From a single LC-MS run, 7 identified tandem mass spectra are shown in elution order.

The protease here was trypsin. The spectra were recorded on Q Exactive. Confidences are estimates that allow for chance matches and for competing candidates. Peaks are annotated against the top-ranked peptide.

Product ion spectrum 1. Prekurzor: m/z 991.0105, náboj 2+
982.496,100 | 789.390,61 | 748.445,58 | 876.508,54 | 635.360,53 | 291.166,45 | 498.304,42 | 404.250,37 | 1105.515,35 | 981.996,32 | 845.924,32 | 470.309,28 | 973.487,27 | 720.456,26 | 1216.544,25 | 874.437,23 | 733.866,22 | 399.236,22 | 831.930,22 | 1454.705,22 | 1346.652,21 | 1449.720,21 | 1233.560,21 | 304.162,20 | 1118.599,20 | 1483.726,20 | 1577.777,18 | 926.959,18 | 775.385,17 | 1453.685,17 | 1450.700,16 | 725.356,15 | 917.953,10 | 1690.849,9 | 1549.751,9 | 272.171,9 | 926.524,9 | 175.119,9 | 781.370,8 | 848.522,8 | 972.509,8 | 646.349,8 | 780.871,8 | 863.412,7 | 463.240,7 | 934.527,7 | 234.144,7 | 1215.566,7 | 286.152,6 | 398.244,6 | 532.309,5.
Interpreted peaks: {"234.144": "y2", "286.152": "b2", "291.166": "y3", "399.236": "b3", "404.250": "y4", "532.309": "y5", "646.349": "y6", "720.456": "a6", "725.356": "b13²⁺", "748.445": "b6", "780.871": "b14-NH3²⁺", "781.370": "b14-NH3²⁺+i", "789.390": "b14²⁺", "845.924": "b15²⁺", "863.412": "y8", "874.437": "b16²⁺", "876.508": "b7", "917.953": "b17²⁺", "981.996": "prec-H2O²⁺", "982.496": "prec-NH3²⁺", "1105.515": "y11", "1118.599": "b10", "1215.566": "y12-H2O", "1216.544": "y12-NH3", "1233.560": "y12", "1449.720": "b13", "1577.777": "b14", "1690.849": "b15"}
First choice: REILHVQGGQC[Carbamidomethyl]GNQIGSK
Chance of being right: 0.99
PTMs: carbamidomethylation on C11 | Explained intensity: 63% | Bonds covered: 11 of 17

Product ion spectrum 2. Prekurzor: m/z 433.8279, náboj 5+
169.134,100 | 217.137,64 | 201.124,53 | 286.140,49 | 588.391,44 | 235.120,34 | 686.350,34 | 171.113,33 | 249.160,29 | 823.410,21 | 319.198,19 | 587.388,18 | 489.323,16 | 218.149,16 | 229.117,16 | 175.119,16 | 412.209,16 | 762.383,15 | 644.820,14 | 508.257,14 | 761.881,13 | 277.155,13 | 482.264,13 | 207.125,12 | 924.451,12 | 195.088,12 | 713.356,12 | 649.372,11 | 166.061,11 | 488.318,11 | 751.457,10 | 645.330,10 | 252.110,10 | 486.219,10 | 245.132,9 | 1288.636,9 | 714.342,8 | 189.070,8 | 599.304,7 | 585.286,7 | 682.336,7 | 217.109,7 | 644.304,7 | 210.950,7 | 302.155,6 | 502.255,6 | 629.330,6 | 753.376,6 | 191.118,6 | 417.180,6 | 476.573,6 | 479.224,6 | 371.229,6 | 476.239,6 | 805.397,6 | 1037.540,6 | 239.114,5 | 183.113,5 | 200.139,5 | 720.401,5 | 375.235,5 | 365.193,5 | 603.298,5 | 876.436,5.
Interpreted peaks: {"200.139": "y2-H2O", "201.124": "y2-NH3", "217.137": "a2", "218.149": "y2", "245.132": "b2", "252.110": "internal HGG", "286.140": "internal GLD", "302.155": "b3", "319.198": "y3", "365.193": "internal GGHL", "412.209": "y7²⁺", "417.180": "internal MGLD", "482.264": "y4", "486.219": "internal PHGGH", "508.257": "y14³⁺", "599.304": "internal PHGGHL", "629.330": "y5", "644.820": "y12²⁺", "686.350": "y6", "713.356": "y13²⁺", "753.376": "y14-NH3²⁺", "761.881": "y14²⁺", "762.383": "y14²⁺+i", "805.397": "y7-H2O", "823.410": "y7", "924.451": "y8", "1037.540": "y9", "1288.636": "y12"}
First choice: IMGLDLPHGGHLTHGFYTAK
Chance of being right: 0.99
PTMs: none | Explained intensity: 47% | Bonds covered: 13 of 19

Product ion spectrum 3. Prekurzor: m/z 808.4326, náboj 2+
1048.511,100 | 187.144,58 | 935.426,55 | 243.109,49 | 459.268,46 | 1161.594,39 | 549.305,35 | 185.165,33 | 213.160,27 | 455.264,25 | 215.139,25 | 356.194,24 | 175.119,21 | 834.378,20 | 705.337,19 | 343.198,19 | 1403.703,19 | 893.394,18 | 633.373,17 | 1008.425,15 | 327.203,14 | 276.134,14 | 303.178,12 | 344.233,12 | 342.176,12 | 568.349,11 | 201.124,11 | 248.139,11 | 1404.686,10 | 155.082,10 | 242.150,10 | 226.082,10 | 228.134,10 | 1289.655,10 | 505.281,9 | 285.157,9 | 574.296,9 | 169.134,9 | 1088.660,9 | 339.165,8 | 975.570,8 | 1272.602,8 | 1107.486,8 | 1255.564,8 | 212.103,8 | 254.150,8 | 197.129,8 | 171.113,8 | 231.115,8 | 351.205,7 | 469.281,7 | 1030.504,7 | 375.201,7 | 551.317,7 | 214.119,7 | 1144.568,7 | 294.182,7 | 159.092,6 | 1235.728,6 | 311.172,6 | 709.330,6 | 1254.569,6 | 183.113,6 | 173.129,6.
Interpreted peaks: {"175.119": "y1", "185.165": "a2", "187.144": "internal LT-CO", "197.129": "internal LT-H2O", "213.160": "b2", "214.119": "internal VN", "215.139": "internal LT", "228.134": "internal VGA", "242.150": "internal QI", "243.109": "internal NQ", "285.157": "internal GVGA", "303.178": "y3", "327.203": "b3", "342.176": "internal VNQ", "356.194": "internal NQI", "455.264": "b4", "459.268": "y5", "469.281": "internal NQIL", "551.317": "b5-NH3", "568.349": "b5", "574.296": "y6", "705.337": "y7", "834.378": "y8", "935.426": "y9", "1030.504": "y10-H2O", "1048.511": "y10", "1144.568": "y11-NH3", "1161.594": "y11", "1289.655": "y12", "1403.703": "y13"}
First choice: IVNQILTEMDGVGAR
Chance of being right: 0.99
PTMs: none | Explained intensity: 67% | Bonds covered: 11 of 14

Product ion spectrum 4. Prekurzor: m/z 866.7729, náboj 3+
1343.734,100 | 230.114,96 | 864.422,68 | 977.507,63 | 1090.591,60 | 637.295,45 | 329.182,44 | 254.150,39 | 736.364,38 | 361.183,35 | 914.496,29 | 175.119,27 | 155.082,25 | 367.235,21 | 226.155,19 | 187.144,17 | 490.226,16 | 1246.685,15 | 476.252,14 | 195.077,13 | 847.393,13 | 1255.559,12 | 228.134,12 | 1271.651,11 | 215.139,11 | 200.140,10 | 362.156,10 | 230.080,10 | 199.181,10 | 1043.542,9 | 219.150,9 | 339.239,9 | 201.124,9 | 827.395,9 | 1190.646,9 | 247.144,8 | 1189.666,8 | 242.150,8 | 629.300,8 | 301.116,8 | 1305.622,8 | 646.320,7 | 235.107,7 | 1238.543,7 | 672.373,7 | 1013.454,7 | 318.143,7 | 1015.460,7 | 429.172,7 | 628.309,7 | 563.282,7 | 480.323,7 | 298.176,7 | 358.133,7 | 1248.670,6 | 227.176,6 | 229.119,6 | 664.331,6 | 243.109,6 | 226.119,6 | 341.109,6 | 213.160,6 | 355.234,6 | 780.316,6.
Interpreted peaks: {"155.082": "internal PG", "175.119": "y1", "199.181": "internal LI-CO", "200.140": "internal QV-CO", "213.160": "internal VL", "219.150": "internal VF-CO", "226.119": "internal QP", "227.176": "internal LI", "228.134": "internal QV", "230.114": "b2", "235.107": "internal FS", "242.150": "internal IQ", "243.109": "internal NQ", "247.144": "internal VF", "254.150": "internal PGV", "301.116": "internal ADN", "329.182": "b3", "355.234": "internal LIQ", "361.183": "y3", "367.235": "internal PGVL", "429.172": "internal ADNQ", "476.252": "b4", "490.226": "y4", "563.282": "b5", "637.295": "y5", "646.320": "b6-H2O", "664.331": "b6", "672.373": "y12²⁺", "736.364": "y6", "827.395": "b7", "847.393": "y7-NH3", "864.422": "y7", "977.507": "y8", "1013.454": "b9", "1090.591": "y9", "1189.666": "y10", "1238.543": "b11-NH3", "1246.685": "y11", "1255.559": "b11", "1343.734": "y12"}
First choice: TQVFSTYADNQPGVLIQVFEGER
Chance of being right: 0.99
PTMs: none | Explained intensity: 79% | Bonds covered: 18 of 22

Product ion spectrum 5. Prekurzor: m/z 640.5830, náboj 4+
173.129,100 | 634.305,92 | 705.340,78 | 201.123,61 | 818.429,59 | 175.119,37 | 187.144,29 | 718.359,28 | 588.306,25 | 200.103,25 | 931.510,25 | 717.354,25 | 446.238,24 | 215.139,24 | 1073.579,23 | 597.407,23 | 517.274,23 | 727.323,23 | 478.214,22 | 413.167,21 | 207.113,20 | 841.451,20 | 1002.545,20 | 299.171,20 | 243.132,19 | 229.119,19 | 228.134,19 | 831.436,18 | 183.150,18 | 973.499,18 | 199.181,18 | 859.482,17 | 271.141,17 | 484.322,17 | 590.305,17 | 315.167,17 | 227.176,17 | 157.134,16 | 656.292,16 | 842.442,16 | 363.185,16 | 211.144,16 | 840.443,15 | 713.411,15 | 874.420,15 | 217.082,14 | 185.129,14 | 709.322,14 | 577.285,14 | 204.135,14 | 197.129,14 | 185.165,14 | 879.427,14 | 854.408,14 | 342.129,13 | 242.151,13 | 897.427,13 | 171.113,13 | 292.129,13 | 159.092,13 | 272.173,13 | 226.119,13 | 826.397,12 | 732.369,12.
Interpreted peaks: {"157.134": "internal AI-CO", "171.113": "internal AV", "173.129": "a2", "185.129": "internal AI", "199.181": "internal IL-CO", "200.103": "internal QA", "201.123": "b2", "217.082": "internal SE", "227.176": "internal IL", "228.134": "internal IN", "242.151": "internal AVA", "271.141": "internal QAA", "292.129": "internal AYG", "299.171": "internal AVQ", "315.167": "b3", "342.129": "internal PDE", "363.185": "y3", "413.167": "internal PDEA", "478.214": "y4", "577.285": "y5", "634.305": "y6", "656.292": "b6", "705.340": "y7", "709.322": "b7-H2O", "727.323": "b7", "818.429": "y8", "826.397": "b8", "879.427": "b9-H2O", "897.427": "b9", "931.510": "y9", "1002.545": "y10", "1073.579": "y11"}
First choice: SINPDEAVAYGAAVQAAILAGVDSEK
Chance of being right: 0.99
PTMs: none | Explained intensity: 58% | Bonds covered: 15 of 25

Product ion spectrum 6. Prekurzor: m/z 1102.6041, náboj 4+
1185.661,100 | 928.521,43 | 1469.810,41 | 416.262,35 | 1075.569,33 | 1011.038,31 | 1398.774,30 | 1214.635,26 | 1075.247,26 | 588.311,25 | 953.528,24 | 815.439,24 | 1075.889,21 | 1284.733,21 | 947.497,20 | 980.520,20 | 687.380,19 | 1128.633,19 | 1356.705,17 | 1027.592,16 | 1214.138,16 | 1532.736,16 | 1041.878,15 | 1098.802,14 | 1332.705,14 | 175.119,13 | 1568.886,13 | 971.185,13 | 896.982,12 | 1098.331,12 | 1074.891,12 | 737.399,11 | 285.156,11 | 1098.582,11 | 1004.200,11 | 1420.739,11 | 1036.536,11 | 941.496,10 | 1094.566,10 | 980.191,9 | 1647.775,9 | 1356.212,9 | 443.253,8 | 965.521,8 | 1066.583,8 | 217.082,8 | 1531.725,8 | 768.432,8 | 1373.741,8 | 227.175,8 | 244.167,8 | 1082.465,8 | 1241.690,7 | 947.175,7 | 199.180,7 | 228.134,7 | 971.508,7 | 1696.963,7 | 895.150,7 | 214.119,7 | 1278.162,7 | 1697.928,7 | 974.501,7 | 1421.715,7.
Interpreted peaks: {"175.119": "y1", "199.180": "internal II-CO", "214.119": "internal NV", "227.175": "internal II", "228.134": "a2", "285.156": "internal QGV", "416.262": "y4", "588.311": "y6", "687.380": "y7", "737.399": "b6", "768.432": "b13²⁺", "815.439": "y8", "896.982": "b15²⁺", "928.521": "y9", "953.528": "b16²⁺", "980.191": "b25³⁺", "980.520": "b25³⁺+i", "1011.038": "b17²⁺", "1027.592": "y10", "1041.878": "b27³⁺", "1066.583": "b18-NH3²⁺", "1074.891": "b28³⁺", "1098.331": "prec-NH3⁴⁺", "1098.582": "prec-NH3⁴⁺+i", "1128.633": "y11", "1185.661": "y12", "1214.138": "b20²⁺", "1214.635": "b20²⁺+i", "1278.162": "b21²⁺", "1284.733": "y13", "1356.212": "b23²⁺", "1356.705": "b23²⁺+i", "1398.774": "y14", "1469.810": "y15", "1568.886": "y16"}
First choice: [Acetyl]-VNIRPDEISSIIREQIDKYDQGVQVANVGTVLQVGDGIAR
Chance of being right: 0.99
PTMs: acetylation on the N-terminus | Explained intensity: 68% | Bonds covered: 21 of 39

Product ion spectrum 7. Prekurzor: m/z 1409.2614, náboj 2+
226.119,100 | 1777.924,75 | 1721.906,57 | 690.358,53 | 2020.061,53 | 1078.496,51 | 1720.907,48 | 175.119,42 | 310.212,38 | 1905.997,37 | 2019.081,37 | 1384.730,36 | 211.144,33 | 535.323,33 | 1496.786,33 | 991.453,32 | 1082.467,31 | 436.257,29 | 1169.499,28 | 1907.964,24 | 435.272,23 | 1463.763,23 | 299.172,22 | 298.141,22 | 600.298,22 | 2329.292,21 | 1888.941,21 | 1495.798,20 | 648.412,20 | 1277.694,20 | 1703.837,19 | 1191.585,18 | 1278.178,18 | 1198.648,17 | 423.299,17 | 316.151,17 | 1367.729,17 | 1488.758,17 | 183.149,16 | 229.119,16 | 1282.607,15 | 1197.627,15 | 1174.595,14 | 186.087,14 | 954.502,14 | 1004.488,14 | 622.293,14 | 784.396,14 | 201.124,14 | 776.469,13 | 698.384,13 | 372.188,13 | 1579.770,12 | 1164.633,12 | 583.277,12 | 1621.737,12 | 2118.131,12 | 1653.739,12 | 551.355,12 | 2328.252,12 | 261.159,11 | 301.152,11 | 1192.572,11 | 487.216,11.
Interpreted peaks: {"175.119": "y1", "186.087": "internal GAG", "226.119": "internal PGA", "299.172": "internal IQG", "301.152": "internal TAAG", "310.212": "internal PLV", "423.299": "internal PLVI", "435.272": "y3", "436.257": "internal PQPL", "535.323": "internal PQPLV", "551.355": "internal PLVIQ", "648.412": "internal PQPLVI", "784.396": "y6", "954.502": "y8", "1164.633": "y24²⁺", "1197.627": "y11", "1367.729": "y13", "1495.798": "y15", "1720.907": "y18", "1721.906": "b18", "1777.924": "y19", "1888.941": "y20-NH3", "1905.997": "y20", "2019.081": "y21", "2118.131": "y22", "2328.252": "y24"}
First choice: YTPQPLVIQGPGAGAAVTAAGIYADFIR
Chance of being right: 0.99
PTMs: none | Explained intensity: 48% | Bonds covered: 14 of 27